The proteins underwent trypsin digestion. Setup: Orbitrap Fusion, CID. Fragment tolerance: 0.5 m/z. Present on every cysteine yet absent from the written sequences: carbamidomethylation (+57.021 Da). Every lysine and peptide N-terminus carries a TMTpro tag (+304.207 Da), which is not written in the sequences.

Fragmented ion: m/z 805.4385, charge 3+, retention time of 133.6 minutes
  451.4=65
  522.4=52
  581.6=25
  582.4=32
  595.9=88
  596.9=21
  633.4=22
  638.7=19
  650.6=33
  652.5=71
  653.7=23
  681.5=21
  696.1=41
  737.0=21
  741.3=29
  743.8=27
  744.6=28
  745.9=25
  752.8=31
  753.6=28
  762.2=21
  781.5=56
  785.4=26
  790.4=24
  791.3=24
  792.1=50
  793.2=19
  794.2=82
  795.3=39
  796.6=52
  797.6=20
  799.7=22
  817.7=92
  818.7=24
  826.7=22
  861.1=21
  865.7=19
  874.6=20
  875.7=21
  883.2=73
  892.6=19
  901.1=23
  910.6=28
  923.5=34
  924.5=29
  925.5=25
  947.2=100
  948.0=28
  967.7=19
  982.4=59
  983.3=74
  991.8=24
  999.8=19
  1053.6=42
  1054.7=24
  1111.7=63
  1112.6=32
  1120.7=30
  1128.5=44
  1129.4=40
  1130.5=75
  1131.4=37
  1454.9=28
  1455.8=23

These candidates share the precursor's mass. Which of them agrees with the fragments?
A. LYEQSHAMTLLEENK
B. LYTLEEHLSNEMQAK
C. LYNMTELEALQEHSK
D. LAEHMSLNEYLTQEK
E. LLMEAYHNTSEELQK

It is B, LYTLEEHLSNEMQAK.

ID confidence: 99%
Matched peaks: 451.4 is y1 | 522.4 is y2 | 595.9 is b7^2 | 633.4 is y3-17 | 650.6 is y3 | 652.5 is b8^2 | 681.5 is y9^2 | 696.1 is b9^2 | 737.0 is y10-18^2 | 745.9 is y10^2 | 781.5 is y4 | 799.7 is precursor-18^3 | 817.7 is b11^2 | 883.2 is b12^2 | 892.6 is y5-18 | 910.6 is y5 | 947.2 is b13^2 | 982.4 is b14^2 | 1053.6 is b6 | 1054.7 is b6 13C | 1111.7 is y7 | 1112.6 is y7 13C